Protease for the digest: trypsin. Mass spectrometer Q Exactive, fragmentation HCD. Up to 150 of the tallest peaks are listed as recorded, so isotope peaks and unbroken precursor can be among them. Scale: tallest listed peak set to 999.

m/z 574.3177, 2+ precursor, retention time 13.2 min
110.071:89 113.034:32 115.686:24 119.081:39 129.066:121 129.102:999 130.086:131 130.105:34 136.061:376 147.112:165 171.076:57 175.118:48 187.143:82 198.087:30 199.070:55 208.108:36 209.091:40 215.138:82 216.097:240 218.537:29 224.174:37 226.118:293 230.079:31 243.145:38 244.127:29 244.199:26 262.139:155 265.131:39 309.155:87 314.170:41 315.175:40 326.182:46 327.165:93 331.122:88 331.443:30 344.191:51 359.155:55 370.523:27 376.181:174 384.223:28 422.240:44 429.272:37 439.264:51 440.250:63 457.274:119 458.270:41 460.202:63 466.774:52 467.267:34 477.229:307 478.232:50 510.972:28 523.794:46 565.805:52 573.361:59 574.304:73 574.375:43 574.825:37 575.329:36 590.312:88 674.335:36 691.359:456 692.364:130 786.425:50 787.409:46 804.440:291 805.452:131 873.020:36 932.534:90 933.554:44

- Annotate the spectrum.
  y1-H2O 129.102; y1-NH3 130.086; y1-H2O 13C 130.105; y1 147.112; internal IT-CO 187.143; b2-H2O 198.087; b2-NH3 199.070; internal IT 215.138; b2 216.097; internal NK 243.145; y2-H2O 244.127; y2 262.139; b3-H2O 326.182; b3-NH3 327.165; internal TND 331.122; b3 344.191; y3-NH3 359.155; y3 376.181; internal ITIT 429.272; b4-H2O 439.264; b4-NH3 440.250; b4 457.274; y4-NH3 460.202; y8^2 466.774; y4 477.229; y4 13C 478.232; y9^2 523.794; precursor-NH3^2 565.805; y5 590.312; y6-NH3 674.335; y6 691.359; y6 13C 692.364; y7-H2O 786.425; y7-NH3 787.409; y7 804.440; y8 932.534

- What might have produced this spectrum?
  TNKITITNDK
Assignment confidence: near certain

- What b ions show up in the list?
  b2, b3 and b4.

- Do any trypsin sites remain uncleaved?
  Yes, 1; the enzyme did not cut after K3.

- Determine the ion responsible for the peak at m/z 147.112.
  That peak, m/z 147.112, is y1: the last residue (K), charge 1+.

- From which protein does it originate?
  Hsp70 family chaperone (DASC09_012550, A0AAV5QHI8, Saccharomycopsis crataegensis), residues 500 to 509; it is shared, with other genes numbering 1.